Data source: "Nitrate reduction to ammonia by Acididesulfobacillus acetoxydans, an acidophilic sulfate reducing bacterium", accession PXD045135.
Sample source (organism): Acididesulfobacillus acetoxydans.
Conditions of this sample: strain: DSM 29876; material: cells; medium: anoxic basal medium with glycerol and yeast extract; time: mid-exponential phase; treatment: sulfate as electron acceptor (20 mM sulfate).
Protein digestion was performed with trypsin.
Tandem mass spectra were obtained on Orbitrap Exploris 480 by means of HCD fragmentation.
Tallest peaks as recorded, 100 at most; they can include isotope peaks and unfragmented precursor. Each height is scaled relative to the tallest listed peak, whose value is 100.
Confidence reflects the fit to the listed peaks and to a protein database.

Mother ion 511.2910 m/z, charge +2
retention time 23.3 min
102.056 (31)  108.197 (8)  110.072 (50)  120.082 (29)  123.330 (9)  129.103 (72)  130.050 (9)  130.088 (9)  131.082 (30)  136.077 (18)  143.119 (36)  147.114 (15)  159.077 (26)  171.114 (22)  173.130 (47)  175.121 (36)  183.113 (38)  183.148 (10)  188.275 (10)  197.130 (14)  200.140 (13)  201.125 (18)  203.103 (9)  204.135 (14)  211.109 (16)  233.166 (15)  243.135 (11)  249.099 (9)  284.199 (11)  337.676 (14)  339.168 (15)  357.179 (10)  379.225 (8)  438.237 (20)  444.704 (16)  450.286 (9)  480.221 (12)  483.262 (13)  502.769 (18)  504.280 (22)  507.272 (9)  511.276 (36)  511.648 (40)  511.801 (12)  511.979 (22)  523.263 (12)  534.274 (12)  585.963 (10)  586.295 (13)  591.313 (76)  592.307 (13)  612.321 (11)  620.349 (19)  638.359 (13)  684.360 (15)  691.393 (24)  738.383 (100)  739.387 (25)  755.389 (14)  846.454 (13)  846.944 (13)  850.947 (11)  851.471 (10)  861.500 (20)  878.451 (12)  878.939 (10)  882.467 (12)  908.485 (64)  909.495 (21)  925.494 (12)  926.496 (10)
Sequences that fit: {"IGIFSGSGVGK": 0.99}
PTMs: none | Molecular formula: C46H76N12O14 | Calculated monoisotopic mass: 1020.5604 Da | Precursor error: +6.9 ppm | Share of listed intensity explained: 36% | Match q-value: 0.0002 | From protein: Flagellum-specific ATP synthase (DEACI_0267, A0A8S0Y4I3) | Residues: 147-157 | Observed mass: 1020.567 Da | Order not fixed by the main ion series: G6-V9
Peak annotations:
| m/z | ion |
|---|---|
| 738.383 | y8 |
| 591.313 | y7 |
| 129.103 | y1-H2O |
| 908.485 | y10 |
| 143.119 | a2 |
| 120.082 | imm F |
| 739.387 | y8 isotope |
| 504.280 | y6 |
| 171.114 | b2 |
| 909.495 | y10 isotope |
| 147.114 | y1 |
| 204.135 | y2 |
| 284.199 | b3 |
| 851.471 | y9 |
| 130.088 | y1-NH3 |
Looks chimeric with: QVEVLSAAGLEHQHEGLASM(+15.99)FKR, charge 5, m/z 511.47; its peaks: y1 175.121, b3 357.179, y3 450.286, y6 755.389, y8 925.494